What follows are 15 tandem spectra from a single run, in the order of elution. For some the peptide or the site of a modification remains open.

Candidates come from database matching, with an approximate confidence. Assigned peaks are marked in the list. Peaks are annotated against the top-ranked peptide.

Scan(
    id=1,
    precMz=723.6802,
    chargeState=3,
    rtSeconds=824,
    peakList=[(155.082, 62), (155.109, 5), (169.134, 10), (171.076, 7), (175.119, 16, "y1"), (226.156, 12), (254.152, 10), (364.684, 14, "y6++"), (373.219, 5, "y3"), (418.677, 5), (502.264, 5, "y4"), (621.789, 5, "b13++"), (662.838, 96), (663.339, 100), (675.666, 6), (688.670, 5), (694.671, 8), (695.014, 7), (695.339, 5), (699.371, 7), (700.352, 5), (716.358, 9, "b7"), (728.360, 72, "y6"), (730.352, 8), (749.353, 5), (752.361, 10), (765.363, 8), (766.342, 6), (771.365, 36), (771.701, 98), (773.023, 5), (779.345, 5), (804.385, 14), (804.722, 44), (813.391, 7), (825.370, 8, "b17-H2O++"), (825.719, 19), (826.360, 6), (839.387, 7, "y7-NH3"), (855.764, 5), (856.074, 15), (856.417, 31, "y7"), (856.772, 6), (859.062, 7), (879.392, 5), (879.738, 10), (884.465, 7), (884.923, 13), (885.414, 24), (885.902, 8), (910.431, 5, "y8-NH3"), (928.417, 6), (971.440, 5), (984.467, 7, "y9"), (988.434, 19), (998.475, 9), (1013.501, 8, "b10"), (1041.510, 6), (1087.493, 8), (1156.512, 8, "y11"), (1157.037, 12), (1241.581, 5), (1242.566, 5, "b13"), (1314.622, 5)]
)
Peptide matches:
1. VSQGSK[+14.0157]DPAEGDGAQPEETPR (0.30)
2. VSQGSKD[+14.0157]PAEGDGAQPEETPR (0.05)
3. anything else (0.65)
The fragments leave the site open.

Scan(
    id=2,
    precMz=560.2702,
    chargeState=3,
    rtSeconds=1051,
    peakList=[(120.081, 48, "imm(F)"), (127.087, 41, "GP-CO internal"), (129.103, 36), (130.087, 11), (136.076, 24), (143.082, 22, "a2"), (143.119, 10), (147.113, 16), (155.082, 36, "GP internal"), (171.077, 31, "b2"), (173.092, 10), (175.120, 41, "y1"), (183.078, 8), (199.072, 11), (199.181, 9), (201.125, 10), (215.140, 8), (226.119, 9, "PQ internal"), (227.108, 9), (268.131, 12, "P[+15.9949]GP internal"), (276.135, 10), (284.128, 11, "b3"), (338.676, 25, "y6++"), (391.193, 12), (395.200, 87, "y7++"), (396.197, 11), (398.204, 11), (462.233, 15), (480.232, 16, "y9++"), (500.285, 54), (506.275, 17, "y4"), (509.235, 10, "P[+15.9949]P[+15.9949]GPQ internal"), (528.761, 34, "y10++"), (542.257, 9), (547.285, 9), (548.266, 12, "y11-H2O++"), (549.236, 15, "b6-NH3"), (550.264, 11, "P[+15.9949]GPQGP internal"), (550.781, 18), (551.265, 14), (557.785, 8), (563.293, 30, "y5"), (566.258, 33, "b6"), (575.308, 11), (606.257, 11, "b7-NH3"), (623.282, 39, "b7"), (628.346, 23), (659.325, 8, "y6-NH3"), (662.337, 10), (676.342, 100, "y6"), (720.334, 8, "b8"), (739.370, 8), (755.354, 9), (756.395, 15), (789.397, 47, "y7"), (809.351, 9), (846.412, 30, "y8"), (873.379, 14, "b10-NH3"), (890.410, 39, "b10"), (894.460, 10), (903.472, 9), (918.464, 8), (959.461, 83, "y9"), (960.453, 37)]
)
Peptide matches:
1. GP[+15.9949]P[+15.9949]GPQGPP[+15.9949]GP[+15.9949]P[+15.9949]GPSFR (0.35)
2. GPP[+15.9949]GP[+15.9949]QGPP[+15.9949]GP[+15.9949]P[+15.9949]GPSFR (0.30)
3. anything else (0.35)
The fragments leave the site open.

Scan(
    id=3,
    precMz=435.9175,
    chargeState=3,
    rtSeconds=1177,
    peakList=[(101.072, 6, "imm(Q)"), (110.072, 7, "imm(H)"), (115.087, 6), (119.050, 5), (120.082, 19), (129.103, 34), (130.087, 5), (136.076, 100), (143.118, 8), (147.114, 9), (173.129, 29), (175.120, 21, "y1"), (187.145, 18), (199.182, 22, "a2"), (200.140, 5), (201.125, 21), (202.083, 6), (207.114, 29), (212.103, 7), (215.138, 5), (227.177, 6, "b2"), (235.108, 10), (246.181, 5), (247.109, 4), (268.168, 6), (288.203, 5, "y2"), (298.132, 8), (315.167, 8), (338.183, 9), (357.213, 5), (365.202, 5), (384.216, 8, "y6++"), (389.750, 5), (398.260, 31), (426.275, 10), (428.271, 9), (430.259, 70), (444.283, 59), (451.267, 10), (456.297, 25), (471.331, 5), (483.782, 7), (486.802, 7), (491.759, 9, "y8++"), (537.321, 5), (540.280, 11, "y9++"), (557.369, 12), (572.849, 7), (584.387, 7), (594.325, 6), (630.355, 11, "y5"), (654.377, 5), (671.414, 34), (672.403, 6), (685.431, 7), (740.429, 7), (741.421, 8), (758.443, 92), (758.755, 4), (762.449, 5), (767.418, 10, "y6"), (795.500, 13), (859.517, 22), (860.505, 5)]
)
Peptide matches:
1. LLPSQHNDIIR (0.75)
2. anything else (0.25)

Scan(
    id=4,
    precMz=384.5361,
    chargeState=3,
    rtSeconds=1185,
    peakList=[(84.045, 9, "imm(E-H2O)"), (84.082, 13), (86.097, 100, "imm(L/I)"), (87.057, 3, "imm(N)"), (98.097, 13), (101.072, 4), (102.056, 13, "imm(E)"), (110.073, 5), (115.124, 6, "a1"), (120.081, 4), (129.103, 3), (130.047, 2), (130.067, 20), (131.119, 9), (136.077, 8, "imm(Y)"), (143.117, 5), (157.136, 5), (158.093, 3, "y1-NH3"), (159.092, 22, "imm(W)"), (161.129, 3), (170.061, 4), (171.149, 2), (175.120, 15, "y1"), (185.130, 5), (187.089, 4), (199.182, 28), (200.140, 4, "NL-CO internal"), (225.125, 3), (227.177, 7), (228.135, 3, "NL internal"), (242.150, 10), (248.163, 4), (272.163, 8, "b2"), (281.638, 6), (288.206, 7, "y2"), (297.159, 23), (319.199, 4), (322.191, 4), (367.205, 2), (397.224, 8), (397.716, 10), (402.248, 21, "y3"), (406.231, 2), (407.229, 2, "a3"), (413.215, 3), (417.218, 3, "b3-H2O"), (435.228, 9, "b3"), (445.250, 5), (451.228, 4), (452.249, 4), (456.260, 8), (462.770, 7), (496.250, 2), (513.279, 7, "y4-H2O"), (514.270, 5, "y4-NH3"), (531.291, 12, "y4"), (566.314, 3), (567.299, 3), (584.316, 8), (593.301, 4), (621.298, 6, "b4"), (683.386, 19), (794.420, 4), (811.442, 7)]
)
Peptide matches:
1. K[+14.0157]EYWENLR (0.80)
2. KE[+14.0157]YWENLR (0.10)
The fragments leave the site open.
Organism: Homo sapiens

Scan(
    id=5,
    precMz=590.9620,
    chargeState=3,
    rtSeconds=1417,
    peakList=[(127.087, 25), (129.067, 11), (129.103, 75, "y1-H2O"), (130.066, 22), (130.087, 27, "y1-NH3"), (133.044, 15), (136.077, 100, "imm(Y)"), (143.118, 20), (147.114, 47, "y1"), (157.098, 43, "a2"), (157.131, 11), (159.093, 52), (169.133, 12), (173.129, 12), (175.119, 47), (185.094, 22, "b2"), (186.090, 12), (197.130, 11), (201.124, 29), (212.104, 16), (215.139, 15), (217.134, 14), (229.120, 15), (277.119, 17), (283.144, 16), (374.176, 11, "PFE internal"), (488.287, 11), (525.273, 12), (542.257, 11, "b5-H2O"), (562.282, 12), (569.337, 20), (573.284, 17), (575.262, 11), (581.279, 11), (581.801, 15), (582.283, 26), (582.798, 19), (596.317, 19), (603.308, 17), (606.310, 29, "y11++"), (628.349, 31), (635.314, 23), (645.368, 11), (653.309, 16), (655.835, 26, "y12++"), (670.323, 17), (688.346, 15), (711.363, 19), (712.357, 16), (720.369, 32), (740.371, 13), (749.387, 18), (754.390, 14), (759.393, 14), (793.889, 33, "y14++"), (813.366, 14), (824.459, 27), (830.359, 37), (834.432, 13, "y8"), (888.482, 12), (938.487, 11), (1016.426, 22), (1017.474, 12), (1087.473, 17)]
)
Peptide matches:
1. SPFEVYVDK[+14.0157]SQGDASK (0.30)
2. SPFEVYVDKSQGD[+14.0157]ASK (0.05)
3. anything else (0.65)
The fragments leave the site open.

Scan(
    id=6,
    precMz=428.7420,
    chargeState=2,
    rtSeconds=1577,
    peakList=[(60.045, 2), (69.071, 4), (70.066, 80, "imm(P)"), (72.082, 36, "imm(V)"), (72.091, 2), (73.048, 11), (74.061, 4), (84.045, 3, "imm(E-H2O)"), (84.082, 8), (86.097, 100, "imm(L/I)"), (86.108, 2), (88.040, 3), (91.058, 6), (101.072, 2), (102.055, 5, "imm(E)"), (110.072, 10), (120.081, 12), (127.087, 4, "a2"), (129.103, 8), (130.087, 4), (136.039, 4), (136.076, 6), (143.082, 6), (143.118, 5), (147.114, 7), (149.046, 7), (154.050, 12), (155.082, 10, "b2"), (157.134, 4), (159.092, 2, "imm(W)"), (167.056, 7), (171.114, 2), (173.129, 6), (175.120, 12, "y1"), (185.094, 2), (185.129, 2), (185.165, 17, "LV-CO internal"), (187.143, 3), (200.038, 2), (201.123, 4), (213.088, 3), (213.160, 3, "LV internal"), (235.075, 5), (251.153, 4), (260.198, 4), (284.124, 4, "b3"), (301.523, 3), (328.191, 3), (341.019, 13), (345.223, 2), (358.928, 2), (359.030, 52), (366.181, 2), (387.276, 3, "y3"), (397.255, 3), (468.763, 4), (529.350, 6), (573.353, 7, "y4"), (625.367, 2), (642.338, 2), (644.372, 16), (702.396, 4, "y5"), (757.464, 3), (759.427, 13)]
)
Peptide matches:
1. PGEWLVR (0.55)
2. anything else (0.45)

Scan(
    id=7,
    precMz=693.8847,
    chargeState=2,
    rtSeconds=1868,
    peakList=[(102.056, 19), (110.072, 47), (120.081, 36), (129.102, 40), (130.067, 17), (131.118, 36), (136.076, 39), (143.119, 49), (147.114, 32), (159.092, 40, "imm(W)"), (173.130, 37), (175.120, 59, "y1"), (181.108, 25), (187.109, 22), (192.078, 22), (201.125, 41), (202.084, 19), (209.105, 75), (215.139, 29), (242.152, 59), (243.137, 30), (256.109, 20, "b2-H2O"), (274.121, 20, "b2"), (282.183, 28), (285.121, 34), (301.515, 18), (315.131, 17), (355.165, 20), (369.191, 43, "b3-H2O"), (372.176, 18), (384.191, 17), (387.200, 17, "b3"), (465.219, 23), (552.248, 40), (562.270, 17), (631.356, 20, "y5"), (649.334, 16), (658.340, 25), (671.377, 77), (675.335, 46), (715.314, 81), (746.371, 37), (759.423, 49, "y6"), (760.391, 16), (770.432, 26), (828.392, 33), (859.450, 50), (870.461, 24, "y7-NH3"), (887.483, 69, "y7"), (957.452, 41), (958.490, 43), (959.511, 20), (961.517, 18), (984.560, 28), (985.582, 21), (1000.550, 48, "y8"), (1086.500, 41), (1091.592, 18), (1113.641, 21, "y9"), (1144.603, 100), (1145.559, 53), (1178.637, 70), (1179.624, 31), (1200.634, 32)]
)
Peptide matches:
1. WSLLQQQK[+27.9949]TAR (0.85)
2. anything else (0.15)
Cleavages seen: 6 of 10 | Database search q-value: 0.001 | Organism: Homo sapiens | Residues the ladder does not order: W1-S2, Q7-A10

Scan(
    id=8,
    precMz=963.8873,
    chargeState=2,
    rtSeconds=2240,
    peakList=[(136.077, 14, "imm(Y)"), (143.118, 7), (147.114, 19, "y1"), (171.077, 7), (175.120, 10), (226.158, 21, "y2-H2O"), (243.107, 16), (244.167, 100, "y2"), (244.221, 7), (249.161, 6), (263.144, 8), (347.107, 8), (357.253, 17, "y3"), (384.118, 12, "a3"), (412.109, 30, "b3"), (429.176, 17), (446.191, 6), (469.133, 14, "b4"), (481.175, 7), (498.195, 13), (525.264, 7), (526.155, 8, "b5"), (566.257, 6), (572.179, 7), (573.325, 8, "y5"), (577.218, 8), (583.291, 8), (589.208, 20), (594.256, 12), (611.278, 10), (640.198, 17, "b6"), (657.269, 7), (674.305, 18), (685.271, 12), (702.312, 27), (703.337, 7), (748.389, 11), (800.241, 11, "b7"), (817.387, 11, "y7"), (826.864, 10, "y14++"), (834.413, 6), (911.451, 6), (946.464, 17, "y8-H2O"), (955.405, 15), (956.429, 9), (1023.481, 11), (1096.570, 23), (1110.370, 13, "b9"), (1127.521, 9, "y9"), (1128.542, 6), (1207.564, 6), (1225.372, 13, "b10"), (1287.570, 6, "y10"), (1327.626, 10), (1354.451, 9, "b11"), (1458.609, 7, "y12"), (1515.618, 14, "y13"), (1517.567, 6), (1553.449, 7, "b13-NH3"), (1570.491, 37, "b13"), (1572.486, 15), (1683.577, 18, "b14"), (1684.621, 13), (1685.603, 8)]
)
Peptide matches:
1. C[+39.9949]MHGGNC[+57.0215]YFDETDLPK (0.75)
2. anything else (0.25)

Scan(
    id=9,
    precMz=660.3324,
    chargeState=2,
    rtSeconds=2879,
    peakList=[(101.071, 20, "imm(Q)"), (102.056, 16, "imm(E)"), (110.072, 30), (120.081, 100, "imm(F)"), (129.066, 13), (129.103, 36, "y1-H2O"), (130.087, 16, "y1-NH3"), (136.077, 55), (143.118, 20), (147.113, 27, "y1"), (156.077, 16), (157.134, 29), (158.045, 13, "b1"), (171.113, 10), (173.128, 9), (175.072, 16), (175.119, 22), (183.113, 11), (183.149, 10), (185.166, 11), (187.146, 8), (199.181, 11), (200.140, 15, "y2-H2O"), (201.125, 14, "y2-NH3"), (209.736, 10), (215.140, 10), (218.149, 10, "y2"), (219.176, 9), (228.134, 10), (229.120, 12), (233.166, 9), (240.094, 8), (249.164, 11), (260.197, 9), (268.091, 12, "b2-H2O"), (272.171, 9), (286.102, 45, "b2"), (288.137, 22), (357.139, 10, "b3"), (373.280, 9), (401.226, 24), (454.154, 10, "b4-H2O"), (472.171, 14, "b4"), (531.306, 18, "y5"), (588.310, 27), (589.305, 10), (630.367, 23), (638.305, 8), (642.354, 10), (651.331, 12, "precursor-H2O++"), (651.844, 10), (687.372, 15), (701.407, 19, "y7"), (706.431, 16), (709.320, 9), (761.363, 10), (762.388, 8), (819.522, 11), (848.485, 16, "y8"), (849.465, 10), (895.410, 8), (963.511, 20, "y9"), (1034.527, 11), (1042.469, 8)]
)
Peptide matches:
1. [+27.9949]-EQADFAVEALAK (0.90)
Cleavages seen: 8 of 11 | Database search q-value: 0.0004 | Residues the ladder does not order: A6-V7, E8-L10

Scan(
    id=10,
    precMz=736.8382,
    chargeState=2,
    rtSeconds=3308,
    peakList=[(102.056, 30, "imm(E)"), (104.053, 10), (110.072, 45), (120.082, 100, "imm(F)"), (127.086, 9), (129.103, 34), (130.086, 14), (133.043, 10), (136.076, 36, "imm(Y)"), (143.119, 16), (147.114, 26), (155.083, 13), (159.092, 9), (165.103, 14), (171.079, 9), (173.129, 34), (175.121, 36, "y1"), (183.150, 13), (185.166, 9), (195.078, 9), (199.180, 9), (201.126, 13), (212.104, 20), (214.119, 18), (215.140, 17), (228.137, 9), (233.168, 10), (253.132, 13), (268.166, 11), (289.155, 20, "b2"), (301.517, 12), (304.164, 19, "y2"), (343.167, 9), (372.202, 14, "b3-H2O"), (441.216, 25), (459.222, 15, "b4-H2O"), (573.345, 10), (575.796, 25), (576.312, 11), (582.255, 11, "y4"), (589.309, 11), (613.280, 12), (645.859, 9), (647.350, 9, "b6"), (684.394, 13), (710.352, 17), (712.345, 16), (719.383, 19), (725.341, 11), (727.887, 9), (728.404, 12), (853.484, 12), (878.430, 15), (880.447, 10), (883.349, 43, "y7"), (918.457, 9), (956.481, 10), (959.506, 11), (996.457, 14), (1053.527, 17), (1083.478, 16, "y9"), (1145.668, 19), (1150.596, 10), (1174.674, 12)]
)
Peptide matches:
1. [+27.9949]-IFTSIGEDYDER (0.85)
2. anything else (0.15)
Cleavages seen: 7 of 11 | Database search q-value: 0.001 | Organism: Homo sapiens | Residues the ladder does not order: I1-F2, S4-I5, E7-D8, Y9-D10

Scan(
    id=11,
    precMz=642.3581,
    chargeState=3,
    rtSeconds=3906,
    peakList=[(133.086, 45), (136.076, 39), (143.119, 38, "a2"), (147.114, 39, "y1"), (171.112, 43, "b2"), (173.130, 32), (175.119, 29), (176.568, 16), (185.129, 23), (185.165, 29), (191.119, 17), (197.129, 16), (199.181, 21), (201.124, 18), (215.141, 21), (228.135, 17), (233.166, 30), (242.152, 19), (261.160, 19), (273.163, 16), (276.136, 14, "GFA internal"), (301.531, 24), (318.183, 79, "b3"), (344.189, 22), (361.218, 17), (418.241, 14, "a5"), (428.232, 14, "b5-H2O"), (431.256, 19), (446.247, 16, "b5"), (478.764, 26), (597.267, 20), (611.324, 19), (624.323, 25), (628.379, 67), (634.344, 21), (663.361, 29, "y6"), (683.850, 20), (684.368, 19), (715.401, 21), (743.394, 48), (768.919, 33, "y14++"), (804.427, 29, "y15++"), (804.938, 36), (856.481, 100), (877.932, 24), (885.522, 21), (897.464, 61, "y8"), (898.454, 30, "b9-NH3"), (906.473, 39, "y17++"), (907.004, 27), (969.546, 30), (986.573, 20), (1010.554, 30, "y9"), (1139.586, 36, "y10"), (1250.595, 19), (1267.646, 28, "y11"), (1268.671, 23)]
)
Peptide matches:
1. LGFAGLVQEISFGTTK[+14.0157]DK (0.65)
2. LGFAGLVQEISFGTTKD[+14.0157]K (0.15)
3. LGFAGLVQEISFGTTKDK[+14.0157] (0.05)
4. anything else (0.15)
The fragments leave the site open.
Organism: Homo sapiens

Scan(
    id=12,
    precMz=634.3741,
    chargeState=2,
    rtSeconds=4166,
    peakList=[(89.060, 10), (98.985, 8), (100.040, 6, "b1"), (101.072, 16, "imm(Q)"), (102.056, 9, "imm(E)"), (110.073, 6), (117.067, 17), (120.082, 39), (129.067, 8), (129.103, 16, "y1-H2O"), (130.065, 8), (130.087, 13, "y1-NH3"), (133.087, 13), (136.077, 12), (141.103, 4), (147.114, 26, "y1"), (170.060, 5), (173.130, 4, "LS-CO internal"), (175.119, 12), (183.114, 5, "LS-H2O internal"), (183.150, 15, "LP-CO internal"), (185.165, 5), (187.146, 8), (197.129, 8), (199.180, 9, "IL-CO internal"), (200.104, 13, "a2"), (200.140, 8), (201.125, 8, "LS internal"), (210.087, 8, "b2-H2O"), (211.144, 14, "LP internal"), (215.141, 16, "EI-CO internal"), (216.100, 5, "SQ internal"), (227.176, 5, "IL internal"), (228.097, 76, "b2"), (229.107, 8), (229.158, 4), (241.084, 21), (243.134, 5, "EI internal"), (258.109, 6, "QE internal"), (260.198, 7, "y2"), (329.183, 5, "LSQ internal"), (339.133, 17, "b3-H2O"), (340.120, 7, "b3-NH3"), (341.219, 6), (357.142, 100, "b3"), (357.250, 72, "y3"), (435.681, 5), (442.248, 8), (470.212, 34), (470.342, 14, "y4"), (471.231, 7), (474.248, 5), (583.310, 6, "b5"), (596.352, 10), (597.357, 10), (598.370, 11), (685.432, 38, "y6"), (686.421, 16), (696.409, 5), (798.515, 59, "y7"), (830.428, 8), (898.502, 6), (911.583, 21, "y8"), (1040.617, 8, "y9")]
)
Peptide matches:
1. [+27.9949]-AQEILSQLPIK (0.85)
2. anything else (0.15)
Cleavages seen: 9 of 10 | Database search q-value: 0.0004 | Organism: Homo sapiens | Residues the ladder does not order: S6-Q7

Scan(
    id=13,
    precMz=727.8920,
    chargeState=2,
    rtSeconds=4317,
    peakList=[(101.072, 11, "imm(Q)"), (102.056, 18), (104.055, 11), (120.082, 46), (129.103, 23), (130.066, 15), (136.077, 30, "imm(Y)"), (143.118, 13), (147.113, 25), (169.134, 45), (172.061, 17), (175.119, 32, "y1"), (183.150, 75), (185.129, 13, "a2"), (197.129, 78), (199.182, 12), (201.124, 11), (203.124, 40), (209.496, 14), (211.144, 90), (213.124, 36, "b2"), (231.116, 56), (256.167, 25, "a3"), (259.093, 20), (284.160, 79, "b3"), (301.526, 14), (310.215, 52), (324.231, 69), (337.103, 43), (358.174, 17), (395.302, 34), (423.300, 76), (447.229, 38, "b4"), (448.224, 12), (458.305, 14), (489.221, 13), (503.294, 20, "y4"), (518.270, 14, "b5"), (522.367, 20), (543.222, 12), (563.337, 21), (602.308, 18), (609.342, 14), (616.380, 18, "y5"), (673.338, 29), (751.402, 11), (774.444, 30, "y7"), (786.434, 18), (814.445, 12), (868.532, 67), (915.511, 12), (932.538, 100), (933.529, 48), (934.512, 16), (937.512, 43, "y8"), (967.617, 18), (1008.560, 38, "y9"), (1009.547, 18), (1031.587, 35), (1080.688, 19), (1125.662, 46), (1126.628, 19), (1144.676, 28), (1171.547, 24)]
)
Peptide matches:
1. [+27.9949]-IAAYAYSALSQIR (0.85)
2. anything else (0.15)
Cleavages seen: 8 of 12 | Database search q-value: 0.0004 | Organism: Homo sapiens | Residues the ladder does not order: I1-A2, S7-A8, S10-I12

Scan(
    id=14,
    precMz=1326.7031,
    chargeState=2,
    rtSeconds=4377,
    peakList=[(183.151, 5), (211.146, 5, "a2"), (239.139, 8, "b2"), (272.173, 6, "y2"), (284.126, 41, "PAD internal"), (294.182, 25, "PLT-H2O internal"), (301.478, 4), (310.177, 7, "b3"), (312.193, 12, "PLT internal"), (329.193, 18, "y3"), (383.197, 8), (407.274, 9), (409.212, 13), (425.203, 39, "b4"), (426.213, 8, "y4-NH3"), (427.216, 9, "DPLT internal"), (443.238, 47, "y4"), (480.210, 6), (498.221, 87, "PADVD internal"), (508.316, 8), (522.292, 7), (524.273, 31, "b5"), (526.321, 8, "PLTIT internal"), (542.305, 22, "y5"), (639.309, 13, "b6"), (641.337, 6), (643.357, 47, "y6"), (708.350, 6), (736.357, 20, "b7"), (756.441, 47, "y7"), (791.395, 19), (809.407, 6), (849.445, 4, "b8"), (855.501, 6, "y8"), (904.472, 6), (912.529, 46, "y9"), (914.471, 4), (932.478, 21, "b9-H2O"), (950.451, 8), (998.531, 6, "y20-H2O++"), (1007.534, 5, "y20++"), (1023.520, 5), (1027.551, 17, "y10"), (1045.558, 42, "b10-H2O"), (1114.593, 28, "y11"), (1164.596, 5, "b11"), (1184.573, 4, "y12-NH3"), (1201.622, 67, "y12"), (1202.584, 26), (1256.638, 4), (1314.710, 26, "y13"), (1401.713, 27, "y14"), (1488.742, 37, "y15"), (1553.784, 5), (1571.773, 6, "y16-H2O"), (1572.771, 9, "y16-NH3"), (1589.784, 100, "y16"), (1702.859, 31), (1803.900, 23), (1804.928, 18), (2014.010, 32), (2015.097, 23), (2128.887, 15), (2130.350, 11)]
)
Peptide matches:
1. [+27.9949]-IPADVDPLTITSSLSSDGVLTVNGPR (0.90)
Cleavages seen: 22 of 25 | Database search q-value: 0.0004 | Organism: Homo sapiens | Residues the ladder does not order: I1-P2, T9-I10, P25-R26

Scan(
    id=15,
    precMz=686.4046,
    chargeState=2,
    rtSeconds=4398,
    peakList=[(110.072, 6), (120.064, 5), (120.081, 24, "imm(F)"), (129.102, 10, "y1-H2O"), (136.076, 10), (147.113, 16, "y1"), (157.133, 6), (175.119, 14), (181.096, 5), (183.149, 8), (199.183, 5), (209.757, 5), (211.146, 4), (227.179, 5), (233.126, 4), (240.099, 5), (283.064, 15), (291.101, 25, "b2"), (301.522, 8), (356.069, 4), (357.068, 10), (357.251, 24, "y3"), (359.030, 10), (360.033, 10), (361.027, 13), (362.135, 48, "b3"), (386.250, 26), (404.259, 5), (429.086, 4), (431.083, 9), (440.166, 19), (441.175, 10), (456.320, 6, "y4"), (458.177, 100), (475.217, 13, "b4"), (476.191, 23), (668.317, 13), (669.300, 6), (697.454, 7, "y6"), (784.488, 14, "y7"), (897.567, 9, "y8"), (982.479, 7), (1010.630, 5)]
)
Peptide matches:
1. [+27.9949]-DFALLSLQVPLK (0.85)
2. anything else (0.15)
Cleavages seen: 8 of 11 | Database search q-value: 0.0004 | Residues the ladder does not order: D1-F2, L7-Q8, P10-L11

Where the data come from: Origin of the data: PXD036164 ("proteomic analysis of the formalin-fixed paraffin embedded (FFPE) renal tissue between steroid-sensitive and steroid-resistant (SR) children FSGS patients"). The sample is from Homo sapiens. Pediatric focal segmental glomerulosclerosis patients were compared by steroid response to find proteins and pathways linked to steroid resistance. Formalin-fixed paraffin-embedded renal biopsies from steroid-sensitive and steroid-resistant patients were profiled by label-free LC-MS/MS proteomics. Sample conditions: material: kidney biopsy, formalin-fixed paraffin-embedded; clinical group: focal segmental glomerulosclerosis (children). For digestion, trypsin was used. Fragmentation was carried out by HCD, with Q Exactive HF as the instrument.